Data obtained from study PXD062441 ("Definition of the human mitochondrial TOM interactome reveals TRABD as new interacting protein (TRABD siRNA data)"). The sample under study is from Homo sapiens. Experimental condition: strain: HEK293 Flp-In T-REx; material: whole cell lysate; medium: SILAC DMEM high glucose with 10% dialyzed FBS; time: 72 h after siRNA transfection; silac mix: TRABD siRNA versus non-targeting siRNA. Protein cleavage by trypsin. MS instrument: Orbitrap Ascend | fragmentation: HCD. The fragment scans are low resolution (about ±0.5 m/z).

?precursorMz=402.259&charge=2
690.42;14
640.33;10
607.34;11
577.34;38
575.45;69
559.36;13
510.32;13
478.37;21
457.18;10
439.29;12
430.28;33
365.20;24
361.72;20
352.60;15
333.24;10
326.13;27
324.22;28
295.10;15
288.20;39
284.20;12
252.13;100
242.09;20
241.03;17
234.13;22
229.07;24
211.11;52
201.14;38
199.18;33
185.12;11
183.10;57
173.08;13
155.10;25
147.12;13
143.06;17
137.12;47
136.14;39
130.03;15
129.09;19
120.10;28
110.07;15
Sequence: IDPLLPK(+8.01) - 99%
Mods: a heavy SILAC label on K7; Molecular formula: C32[13C]6H66N6[15N]2O10; Monoisotopic mass: 802.5044 Da; Intensity explained: 50%; Backbone bonds with an ion: 6 of 6; Species: Homo sapiens; Order taken from the database: none
Ion assignments: y1-H2O at 137.12, y1 at 155.10, a2 at 201.14, b2-H2O at 211.11, b2 at 229.07, y2-H2O at 234.13, y2 at 252.13, y5^2 at 288.20, b3 at 326.13, y3 at 365.20, b4 at 439.29, y4 at 478.37, y5 at 575.45, y6 at 690.42